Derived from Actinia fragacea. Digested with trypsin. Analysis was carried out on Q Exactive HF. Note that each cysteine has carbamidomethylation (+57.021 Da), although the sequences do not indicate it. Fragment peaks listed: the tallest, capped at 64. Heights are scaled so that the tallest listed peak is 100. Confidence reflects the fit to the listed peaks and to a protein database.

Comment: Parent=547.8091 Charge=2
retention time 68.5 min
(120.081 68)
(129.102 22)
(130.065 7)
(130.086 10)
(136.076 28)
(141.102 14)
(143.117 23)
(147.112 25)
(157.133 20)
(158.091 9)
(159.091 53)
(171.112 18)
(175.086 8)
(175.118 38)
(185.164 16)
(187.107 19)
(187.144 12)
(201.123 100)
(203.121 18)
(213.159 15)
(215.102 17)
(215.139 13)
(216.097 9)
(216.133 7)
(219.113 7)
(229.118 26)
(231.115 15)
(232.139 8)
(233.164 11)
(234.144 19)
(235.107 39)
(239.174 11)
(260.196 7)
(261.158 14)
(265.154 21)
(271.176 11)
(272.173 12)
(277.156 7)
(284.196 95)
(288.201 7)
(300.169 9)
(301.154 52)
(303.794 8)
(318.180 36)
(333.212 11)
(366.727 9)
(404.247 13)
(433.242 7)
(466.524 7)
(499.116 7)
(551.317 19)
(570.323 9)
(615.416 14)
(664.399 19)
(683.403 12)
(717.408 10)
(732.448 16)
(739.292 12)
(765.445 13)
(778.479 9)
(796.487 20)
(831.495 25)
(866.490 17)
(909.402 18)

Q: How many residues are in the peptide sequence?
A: 10 residues in total.

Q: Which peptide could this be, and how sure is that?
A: DLTTLFAVSK (confidence 99%)

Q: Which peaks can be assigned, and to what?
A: 120.081 immonium F, 129.102 y1-H2O, 130.086 y1-NH3, 147.112 y1, 201.123 a2, 216.133 y2-H2O, 229.118 b2, 234.144 y2, 318.180 int FAV, 333.212 y3, 404.247 y4, 433.242 int TLFA, 551.317 y5, 664.399 y6, 765.445 y7, 866.490 y8

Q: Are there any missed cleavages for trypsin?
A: Missed cleavages: none.